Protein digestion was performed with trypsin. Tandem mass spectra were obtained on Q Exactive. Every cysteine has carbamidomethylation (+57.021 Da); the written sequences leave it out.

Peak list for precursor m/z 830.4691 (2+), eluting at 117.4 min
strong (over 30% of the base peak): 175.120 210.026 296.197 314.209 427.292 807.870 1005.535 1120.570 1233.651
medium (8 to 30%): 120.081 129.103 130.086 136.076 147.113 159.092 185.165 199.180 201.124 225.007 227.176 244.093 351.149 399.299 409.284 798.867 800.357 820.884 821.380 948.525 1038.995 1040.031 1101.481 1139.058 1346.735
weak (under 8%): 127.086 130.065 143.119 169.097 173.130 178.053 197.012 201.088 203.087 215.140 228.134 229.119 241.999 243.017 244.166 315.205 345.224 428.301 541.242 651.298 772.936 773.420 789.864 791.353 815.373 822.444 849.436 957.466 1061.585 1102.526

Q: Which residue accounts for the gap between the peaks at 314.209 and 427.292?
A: The gap amounts to 113.083; the matching residue is leucine or isoleucine (L/I) at residue mass 113.084.

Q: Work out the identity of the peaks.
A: 175.12 (y1 +R), 345.22 (y3 +AV), 948.53 (y8), 1005.54 (y9 +G), 1120.57 (y10 +D), 1233.65 (y11 +I), 1346.74 (y12 +L), 201.12 (b2 +IS), 314.21 (b3 +I), 427.29 (b4 +L), 296.20 (b3-H2O), 409.28 (b4-H2O), 173.13 (a2), 399.30 (a4), 199.18 (int IL-CO), 227.18 (int IL), 229.12 (int ID), 136.08 (imm(Y))

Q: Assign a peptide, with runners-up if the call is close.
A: ISILIDGPYTELAVR 0.99

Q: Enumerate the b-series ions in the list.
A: b2, b3 and b4.

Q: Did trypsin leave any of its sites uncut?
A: None present.